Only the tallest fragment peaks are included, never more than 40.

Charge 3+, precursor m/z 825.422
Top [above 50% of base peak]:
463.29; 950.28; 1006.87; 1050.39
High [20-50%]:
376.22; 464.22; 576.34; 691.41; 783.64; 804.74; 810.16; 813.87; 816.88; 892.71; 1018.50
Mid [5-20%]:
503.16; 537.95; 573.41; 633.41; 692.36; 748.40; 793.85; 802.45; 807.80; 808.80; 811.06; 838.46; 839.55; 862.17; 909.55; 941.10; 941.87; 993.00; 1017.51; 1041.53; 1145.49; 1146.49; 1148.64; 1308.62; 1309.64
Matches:
* [TMT6plex]-QTIDN[Deamidated]SQGAYQEAFDISK[TMT6plex] - 75%
* [TMT6plex]-Q[Deamidated]TIDNSQGAYQEAFDISK[TMT6plex] - 15%
* [TMT6plex]-QTIDNSQ[Deamidated]GAYQEAFDISK[TMT6plex] - 5%
From protein: 14-3-3 protein theta (YWHAQ, P27348); Position in protein: 140-157; Organism: Homo sapiens; Measured neutral mass: 2473.244 Da
Fragment assignments under the best match: y1 at 376.22, y2 at 463.29, y3 at 576.34, y4 at 691.41, y5 at 838.46, y6 at 909.55, y12^2 at 793.85, b5 at 802.45, b7 at 1017.51, b8^2 at 537.95, b9 at 1145.49, b9^2 at 573.41, b10 at 1308.62, b12^2 at 783.64, b14^2 at 892.71, b15^2 at 950.28, b16^2 at 1006.87, b17^2 at 1050.39, y8-H2O at 1148.64, b15-H2O^2 at 941.10, y2 iso1 at 464.22, y4 iso1 at 692.36, b9 iso1 at 1146.49

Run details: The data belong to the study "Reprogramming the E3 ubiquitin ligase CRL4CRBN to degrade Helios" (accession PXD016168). The specimen is from Homo sapiens. The sample: run type: fraction series; strain: Jurkat; material: cells; health: T-cell acute lymphoblastic leukemia cell line; time: 4 hours; tmt channels: vehicle (DMSO) x3, ALV1 1 µM, ALV2 1 µM; fraction: 1. Peptides were generated by digestion with trypsin. Recorded with CID fragmentation (instrument: Orbitrap Fusion Lumos). MS2 resolution: low (0.5 m/z tolerance).